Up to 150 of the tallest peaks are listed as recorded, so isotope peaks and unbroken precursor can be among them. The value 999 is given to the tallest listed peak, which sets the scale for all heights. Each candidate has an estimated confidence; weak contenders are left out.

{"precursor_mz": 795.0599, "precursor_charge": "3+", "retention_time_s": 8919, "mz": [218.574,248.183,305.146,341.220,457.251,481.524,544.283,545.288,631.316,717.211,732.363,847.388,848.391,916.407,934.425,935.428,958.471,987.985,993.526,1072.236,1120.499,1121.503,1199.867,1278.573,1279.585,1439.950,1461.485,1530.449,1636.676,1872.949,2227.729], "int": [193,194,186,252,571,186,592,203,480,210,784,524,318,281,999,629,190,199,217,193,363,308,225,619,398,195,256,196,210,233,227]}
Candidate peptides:
  FSGNFLVNLLGTWSDTSSGGPAR - 0.90
Formula: C106H159N29O34
Theoretical neutral mass: 2382.1604 Da
Intensity explained: 69%
Backbone bonds with an ion: 8 of 22
Source protein: Protein transport protein SEC61 subunit alpha (SEC61A1, A0A671W4K6)
Location: 312-334
Fragment matches:
y5: 457.25
y6 +S: 544.28
y7 +S: 631.32
y8 +T: 732.36
y9 +D: 847.39
y10 +S: 934.43
y11 +W: 1120.50
y13 +GT: 1278.57
y10-H2O: 916.41
internal NLL: 341.22
y6 isotope: 545.29
y9 isotope: 848.39
y10 isotope: 935.43
y11 isotope: 1121.50
y13 isotope: 1279.59

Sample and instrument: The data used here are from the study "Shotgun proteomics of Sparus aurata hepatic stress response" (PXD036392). Species sampled: Sparus aurata. Sample conditions: material: liver; trial: net handling; time: 45 days. The peptides come from proteins digested with trypsin. Run on Q Exactive.